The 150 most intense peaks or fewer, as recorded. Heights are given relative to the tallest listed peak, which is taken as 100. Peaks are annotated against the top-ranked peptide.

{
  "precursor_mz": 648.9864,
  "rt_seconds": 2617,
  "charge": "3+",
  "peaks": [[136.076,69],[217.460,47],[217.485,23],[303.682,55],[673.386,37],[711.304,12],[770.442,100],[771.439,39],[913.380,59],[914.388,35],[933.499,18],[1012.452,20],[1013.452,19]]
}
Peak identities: 770.44 -> y7, 136.08 -> Y immonium, 913.38 -> b10, 771.44 -> y7 iso1, 673.39 -> y6, 914.39 -> b10 iso1, 1012.45 -> b11, 1013.45 -> b11 iso1, 933.50 -> y8, 711.30 -> b8
Top candidate: AGVHSGDSMAVYPPQTLSK
Estimated probability: 0.90
PTMs: none
Molecular formula: C84H133N23O28S
Intensity explained: 77%
Bonds covered: 5 of 18
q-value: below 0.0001
Protein match: Carbamoyl phosphate synthase large chain (carB, Q8DUP3)
Location: 776-794

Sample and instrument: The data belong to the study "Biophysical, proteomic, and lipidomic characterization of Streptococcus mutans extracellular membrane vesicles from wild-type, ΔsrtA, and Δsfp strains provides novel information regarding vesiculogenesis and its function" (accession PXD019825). The sample was taken from Streptococcus mutans serotype C. Conditions of this sample: material: cytoplasmic membrane; medium: Terleckyj defined medium; genotype: wild type. Protease for the digest: trypsin. Instrument: Q Exactive HF.